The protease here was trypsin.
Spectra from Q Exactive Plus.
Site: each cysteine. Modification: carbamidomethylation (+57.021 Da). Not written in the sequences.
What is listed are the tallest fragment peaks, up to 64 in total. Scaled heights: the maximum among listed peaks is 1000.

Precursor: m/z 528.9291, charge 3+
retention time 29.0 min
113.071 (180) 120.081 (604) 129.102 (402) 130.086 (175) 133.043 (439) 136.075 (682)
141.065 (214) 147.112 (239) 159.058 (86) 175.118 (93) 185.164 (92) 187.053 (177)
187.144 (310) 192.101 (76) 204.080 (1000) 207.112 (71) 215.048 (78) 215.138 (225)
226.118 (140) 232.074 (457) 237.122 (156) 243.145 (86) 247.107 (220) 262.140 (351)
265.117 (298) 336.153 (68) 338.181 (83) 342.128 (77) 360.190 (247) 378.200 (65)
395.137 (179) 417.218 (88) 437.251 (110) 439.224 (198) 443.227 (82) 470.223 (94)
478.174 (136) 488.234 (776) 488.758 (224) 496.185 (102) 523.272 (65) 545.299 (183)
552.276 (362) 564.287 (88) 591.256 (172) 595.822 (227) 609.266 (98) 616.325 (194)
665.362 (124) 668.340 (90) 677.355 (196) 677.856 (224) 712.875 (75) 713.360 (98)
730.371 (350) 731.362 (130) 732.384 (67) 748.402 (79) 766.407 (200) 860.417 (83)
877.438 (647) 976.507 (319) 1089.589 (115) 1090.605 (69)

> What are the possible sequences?
- CAYTLVFNKPEDK: 99%

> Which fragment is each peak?
| m/z | ion |
|---|---|
| 120.081 | Imm-F |
| 129.102 | y(1)-H2O |
| 130.086 | y(1)-NH3 |
| 133.043 | a(1) |
| 136.075 | Imm-Y |
| 147.112 | y(1) |
| 187.144 | internal TL-CO |
| 204.080 | a(2) |
| 215.138 | internal TL |
| 232.074 | b(2) |
| 237.122 | internal YT-CO |
| 243.145 | internal NK |
| 247.107 | internal YT-H2O |
| 262.140 | y(2) |
| 265.117 | internal YT |
| 336.153 | internal AYT |
| 342.128 | internal PED |
| 360.190 | internal YTL-H2O |
| 378.200 | internal YTL |
| 395.137 | b(3) |
| 439.224 | y(7)^2 |
| 470.223 | y(4)-H2O |
| 478.174 | b(4)-H2O |
| 488.234 | y(4) |
| 488.758 | y(8)^2 |
| 496.185 | b(4) |
| 545.299 | y(9)^2 |
| 591.256 | b(5)-H2O |
| 595.822 | y(10)^2 |
| 609.266 | b(5) |
| 616.325 | y(5) |
| 677.355 | y(11)^2 |
| 677.856 | y(11)^2+i |
| 712.875 | y(12)^2 |
| 730.371 | y(6) |
| 860.417 | y(7)-NH3 |
| 877.438 | y(7) |
| 976.507 | y(8) |
| 1089.589 | y(9) |

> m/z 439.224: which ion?
m/z 439.224: y(7)^2, the last 7 residues (FNKPEDK), charge 2+.

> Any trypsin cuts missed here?
No missed cleavages.

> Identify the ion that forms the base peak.
The annotation at m/z 204.080 is a(2), which stands for the first 2 residues (CA), charge 1+, minus CO.